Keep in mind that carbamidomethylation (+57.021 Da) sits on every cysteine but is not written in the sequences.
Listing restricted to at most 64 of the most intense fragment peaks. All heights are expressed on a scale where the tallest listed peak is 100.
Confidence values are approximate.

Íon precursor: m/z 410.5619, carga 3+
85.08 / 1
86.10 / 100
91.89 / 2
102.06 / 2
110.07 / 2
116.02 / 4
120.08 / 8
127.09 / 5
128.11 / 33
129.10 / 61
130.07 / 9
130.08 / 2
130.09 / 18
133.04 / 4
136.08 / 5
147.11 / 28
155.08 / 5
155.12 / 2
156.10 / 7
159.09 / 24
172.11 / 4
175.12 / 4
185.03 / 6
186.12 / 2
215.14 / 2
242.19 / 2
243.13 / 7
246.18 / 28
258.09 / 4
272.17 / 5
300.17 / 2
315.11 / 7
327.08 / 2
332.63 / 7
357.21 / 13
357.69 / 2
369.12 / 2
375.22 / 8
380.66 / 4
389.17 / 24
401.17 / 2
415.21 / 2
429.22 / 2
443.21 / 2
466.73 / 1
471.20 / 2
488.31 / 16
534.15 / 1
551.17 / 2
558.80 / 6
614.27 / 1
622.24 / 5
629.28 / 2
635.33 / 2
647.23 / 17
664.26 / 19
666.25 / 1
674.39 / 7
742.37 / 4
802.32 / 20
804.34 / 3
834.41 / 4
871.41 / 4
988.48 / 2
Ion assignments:
  147.11 y1 +K
  246.18 y2 +V
  375.22 y3 +E
  488.31 y4 +L
  674.39 y5 +W
  834.41 y6 +C
  988.48 y8 +GP
  558.80 y9^2 +K
  242.19 b2 +IK
  742.37 b6
  129.10 y1-H2O
  130.09 y1-NH3
  357.21 y3-H2O
  127.09 internal GP-CO
  155.08 internal GP
  186.12 internal KG
  215.14 internal LE-CO
  243.13 internal LE
  258.09 internal PC
  272.17 internal WL-CO
  300.17 internal WL
  315.11 internal GPC
  443.21 internal KGPC
  86.10 immonium L/I
  102.06 immonium E
  133.04 immonium C(cam)
  159.09 immonium W
Rank 1: IKGPCWLEVK, very high, 99%
Mods: only the fixed ones
Error: +0.0 ppm
Share of listed intensity explained: 63%
Source protein: DNA polymerase alpha catalytic subunit (POLA1, P09884)
Position in protein: 493-502
Species: Homo sapiens
Neutral mass: 1228.664 Da

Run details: Sample: Homo sapiens. Conditions of this sample: material: cultured cells; fraction: HILIC fraction 12. Digestion was done with trypsin. The method of fragmentation was HCD.